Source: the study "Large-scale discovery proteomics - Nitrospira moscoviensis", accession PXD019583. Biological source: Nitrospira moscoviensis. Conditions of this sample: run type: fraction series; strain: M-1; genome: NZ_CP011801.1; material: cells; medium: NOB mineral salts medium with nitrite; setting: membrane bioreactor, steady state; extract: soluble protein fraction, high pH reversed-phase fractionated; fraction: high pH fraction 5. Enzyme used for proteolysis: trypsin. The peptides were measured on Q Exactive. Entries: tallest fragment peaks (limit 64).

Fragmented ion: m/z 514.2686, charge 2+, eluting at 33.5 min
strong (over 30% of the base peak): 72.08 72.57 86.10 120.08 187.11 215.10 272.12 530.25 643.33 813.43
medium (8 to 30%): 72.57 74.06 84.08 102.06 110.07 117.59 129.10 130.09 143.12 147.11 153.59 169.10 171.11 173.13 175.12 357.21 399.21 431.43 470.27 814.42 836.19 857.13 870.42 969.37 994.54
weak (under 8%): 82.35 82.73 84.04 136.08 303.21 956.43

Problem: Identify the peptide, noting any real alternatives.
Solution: DVGLIMSHR - 99%

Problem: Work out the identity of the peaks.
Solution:
| m/z | ion |
|---|---|
| 72.08 | immonium V |
| 86.10 | immonium L/I |
| 110.07 | immonium H |
| 143.12 | internal GL-CO |
| 171.11 | internal GL |
| 175.12 | y1 |
| 187.11 | a2 |
| 215.10 | b2 |
| 272.12 | b3 |
| 399.21 | y3 |
| 530.25 | y4 |
| 643.33 | y5 |
| 813.43 | y7 |

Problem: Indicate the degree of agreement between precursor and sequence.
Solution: That is an error of -5.3 ppm, since the calculated m/z is 514.2713.

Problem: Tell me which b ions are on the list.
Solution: b2 and b3.

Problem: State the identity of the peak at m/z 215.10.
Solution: m/z 215.10 corresponds to b2, i.e. the first 2 residues (DV), charge 1+.